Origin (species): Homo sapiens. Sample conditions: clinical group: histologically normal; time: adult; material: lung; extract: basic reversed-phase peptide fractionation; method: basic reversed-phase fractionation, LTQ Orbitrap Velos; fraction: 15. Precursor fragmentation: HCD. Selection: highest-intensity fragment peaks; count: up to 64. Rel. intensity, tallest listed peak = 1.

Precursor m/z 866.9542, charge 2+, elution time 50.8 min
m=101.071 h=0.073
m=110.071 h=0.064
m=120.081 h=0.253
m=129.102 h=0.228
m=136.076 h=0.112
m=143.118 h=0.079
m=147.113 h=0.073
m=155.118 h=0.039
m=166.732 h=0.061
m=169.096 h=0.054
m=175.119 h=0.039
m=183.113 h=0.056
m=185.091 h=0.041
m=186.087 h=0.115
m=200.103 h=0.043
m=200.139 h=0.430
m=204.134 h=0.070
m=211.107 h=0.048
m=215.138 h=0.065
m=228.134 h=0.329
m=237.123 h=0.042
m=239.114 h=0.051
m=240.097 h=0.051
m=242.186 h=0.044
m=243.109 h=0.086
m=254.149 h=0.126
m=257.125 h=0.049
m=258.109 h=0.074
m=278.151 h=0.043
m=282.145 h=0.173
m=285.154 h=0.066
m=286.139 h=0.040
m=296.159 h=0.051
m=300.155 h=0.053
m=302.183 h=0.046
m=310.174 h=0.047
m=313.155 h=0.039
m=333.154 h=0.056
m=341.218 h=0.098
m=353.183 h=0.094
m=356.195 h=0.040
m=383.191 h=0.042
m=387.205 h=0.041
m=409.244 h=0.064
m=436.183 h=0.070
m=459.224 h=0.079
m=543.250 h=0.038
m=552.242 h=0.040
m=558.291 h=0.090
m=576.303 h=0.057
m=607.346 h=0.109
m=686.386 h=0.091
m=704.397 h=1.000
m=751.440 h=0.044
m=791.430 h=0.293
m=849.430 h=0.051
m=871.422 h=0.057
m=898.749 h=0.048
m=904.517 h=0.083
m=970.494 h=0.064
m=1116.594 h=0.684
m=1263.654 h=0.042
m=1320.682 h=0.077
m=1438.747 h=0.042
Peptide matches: {"NLGQGFPDISPPTYVK": 0.99}
Chemical formula: C80H121N19O24
Theoretical neutral mass: 1731.8832 Da
Share of listed intensity explained: 71%
Backbone bonds with an ion: 11 of 15
Species: Homo sapiens
Order not shown by the fragments: N1-L2, P7-D8, P12-T13, Y14-V15
Ions assigned:
ion	m/z
y1	147.113
y3	409.244
y5	607.346
y6	704.397
y7	791.430
y8	904.517
y10	1116.594
y11	1263.654
y12	1320.682
b2	228.134
b3	285.154
y1-H2O	129.102
y6-H2O	686.386
b2-NH3	211.107
a2	200.139
internal-SP	185.091
internal-GQ	186.087
internal-GQG	243.109
internal-PPT-H2O	278.151
internal-SPP	282.145
internal-PPT	296.159
internal-QGF	333.154
internal-LGQG	356.195
internal-SPPT	383.191
internal-PPTY	459.224
internal-PPTYV	558.291
immonium Q	101.071
immonium F	120.081
immonium Y	136.076